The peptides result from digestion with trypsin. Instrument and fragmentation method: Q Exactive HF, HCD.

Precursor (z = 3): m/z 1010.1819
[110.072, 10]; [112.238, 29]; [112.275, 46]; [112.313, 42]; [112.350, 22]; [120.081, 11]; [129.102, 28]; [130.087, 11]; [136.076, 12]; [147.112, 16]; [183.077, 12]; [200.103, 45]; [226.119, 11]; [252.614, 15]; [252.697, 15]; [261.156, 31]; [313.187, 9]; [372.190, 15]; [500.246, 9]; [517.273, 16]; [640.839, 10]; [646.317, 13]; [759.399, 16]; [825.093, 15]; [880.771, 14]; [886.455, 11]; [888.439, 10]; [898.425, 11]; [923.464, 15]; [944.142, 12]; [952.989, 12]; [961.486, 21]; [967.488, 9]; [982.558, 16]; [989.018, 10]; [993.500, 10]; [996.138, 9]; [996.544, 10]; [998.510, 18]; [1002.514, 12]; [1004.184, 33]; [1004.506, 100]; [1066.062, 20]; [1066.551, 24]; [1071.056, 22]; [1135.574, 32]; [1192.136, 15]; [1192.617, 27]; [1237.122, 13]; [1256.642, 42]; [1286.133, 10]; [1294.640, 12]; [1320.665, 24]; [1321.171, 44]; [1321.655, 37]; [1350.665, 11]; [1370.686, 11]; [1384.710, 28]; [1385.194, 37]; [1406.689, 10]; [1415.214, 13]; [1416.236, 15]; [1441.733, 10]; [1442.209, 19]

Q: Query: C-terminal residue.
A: It is lysine (K).

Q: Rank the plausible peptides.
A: AQLQDLNDRFASFIERVHELEQQNK [99%]

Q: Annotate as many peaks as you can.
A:
  1004.506 precursor-NH3+++
  200.103 b2
  1321.171 b22++ isotope
  1256.642 b21++
  1004.184 precursor-H2O+++
  1135.574 b19++
  261.156 y2
  129.102 y1-H2O
  1384.710 b23++
  1320.665 b22++
  1071.056 b18++
  1066.062 y17++
  517.273 y4
  759.399 y6
  147.112 y1
  372.190 y3-NH3
  1415.214 y23++
  1237.122 y20++
  646.317 y5
  1002.514 b17++
  952.989 b16++
  183.077 b2-NH3
  1294.640 y21++
  120.081 immonium F
  130.087 y1-NH3
  898.425 b8
  888.439 y7
  1441.733 b24++
  1286.133 y21-NH3++
  110.072 immonium H
  993.500 b17-H2O++
  640.839 y10++
  1406.689 y23-NH3++
  313.187 b3
  500.246 y4-NH3

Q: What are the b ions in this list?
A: b2, b3, b8, b16, b17, b18, b19, b21, b22, b23 and b24.